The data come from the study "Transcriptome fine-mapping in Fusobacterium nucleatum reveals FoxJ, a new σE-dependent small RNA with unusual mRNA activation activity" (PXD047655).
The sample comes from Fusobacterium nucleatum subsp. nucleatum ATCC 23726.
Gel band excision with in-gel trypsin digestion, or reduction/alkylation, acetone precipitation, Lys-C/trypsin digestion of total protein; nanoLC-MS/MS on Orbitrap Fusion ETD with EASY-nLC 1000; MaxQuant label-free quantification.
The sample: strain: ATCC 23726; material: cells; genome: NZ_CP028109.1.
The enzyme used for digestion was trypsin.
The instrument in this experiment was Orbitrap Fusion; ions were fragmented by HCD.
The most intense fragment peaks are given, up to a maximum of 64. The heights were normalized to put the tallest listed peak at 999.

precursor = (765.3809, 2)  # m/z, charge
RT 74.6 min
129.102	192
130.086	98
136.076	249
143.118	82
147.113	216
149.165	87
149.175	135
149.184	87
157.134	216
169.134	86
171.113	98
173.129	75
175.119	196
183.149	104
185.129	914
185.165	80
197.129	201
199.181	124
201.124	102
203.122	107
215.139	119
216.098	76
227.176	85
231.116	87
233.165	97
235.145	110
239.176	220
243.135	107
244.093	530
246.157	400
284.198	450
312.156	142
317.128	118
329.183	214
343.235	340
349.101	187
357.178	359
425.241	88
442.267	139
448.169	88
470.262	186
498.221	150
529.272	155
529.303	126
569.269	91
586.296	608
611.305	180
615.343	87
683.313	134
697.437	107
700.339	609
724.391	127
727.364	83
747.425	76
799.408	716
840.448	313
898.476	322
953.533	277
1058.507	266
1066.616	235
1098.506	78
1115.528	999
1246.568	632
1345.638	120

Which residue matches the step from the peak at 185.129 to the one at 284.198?
Delta = 99.069; match: valine (V) (residue mass 99.068).

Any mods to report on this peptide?
Yep: carbamidomethylation on C6.

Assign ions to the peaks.
y1 = 175.119; y2 = 246.157; y5 = 529.272; y6 = 586.296; y7 = 700.339; y8 = 799.408; y9 = 898.476; y10 = 1058.507; y11 = 1115.528; y12 = 1246.568; y13 = 1345.638; b2 = 185.129; b3 = 284.198; y6-NH3 = 569.269; y7-NH3 = 683.313; y11-NH3 = 1098.506; a2 = 157.134; AV-CO internal = 143.118; AV internal = 171.113; VM-CO internal = 203.122; VM internal = 231.116; GC(cam)V internal = 317.128; MGC(cam) internal = 349.101; VMGC(cam) internal = 448.169

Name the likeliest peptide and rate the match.
#1 IAVMGC(cam)VVNGPGEAR (99%)

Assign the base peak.
The ion y11 gives the peak at m/z 1115.528; it corresponds to the last 11 residues (GCVVNGPGEAR), charge 1+.

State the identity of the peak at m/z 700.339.
For m/z 700.339, the assignment is y7: the last 7 residues (NGPGEAR), charge 1+.

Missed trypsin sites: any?
Missed sites: 0.